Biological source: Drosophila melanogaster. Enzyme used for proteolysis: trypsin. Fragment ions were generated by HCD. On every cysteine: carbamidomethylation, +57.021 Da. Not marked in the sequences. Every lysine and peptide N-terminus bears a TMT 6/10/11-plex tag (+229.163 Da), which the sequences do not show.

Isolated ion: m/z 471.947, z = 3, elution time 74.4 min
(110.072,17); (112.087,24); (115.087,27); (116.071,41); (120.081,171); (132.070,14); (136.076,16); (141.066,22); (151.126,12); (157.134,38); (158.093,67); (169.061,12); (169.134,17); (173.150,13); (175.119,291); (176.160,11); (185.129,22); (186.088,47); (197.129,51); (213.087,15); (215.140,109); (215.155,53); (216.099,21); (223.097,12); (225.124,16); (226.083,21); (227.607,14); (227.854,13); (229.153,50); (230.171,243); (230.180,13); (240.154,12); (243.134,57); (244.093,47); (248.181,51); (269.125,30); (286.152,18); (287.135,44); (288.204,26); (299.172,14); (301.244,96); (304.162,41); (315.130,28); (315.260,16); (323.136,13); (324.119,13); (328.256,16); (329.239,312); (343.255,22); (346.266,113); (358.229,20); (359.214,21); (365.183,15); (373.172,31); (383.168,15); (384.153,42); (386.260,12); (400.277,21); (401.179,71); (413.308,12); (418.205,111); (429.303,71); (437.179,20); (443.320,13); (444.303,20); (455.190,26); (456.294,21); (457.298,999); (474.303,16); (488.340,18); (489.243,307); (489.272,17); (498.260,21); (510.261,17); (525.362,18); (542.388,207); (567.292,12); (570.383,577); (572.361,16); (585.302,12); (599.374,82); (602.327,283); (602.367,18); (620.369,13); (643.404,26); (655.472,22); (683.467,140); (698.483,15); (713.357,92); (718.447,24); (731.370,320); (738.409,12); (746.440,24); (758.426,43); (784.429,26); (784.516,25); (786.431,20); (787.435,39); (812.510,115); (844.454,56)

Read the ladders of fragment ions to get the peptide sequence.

The 3+ precursor ion, m/z 471.947, has neutral mass 1412.819 Da.

The y ladder begins at 19.018 (water plus a proton) and is read from the C-terminus:
y1 175.119: +156.101 = R
y2 304.162: +129.043 = E
y3 418.205: +114.043 = N
y4 489.243: +71.038 = A
y5 602.327: +113.084 = L/I
y6 731.370: +129.043 = E
y7 844.454: +113.084 = L/I
Step from the final y ion to the whole peptide (MH+): 569.37 = unidentified residues

Beginning at a proton (1.007), read the b ions from the N-terminus:
b1 329.239: +328.232 = V with the terminal +229.16
b2 457.298: +128.059 = Q
b3 570.383: +113.085 = L/I
b4 683.467: +113.084 = L/I
b5 812.510: +129.043 = E

The matched peptide is VQLLELANER, calculated mass 1412.819 Da. The mass differences alone cannot distinguish L from I.

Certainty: very high, 99%
Peaks accounted for:
- 112.087: immonium R-NH3
- 157.134: LA-CO internal
- 158.093: y1-NH3
- 175.119: y1
- 185.129: LA internal
- 186.088: AN internal
- 215.140: LE-CO internal
- 216.099: NE-CO internal
- 225.124: LE-H2O internal
- 226.083: NE-H2O internal
- 230.171: intact tag
- 243.134: LE internal
- 244.093: NE internal
- 286.152: y2-H2O
- 287.135: y2-NH3
- 299.172: LAN internal
- 301.244: a1
- 304.162: y2
- 315.130: ANE internal
- 329.239: b1
- 401.179: y3-NH3
- 418.205: y3
- 429.303: a2
- 457.298: b2
- 489.243: y4
- 542.388: a3
- 570.383: b3
- 585.302: y5-NH3
- 602.327: y5
- 655.472: a4
- 683.467: b4
- 713.357: y6-H2O
- 731.370: y6
- 784.516: a5
- 812.510: b5
- 844.454: y7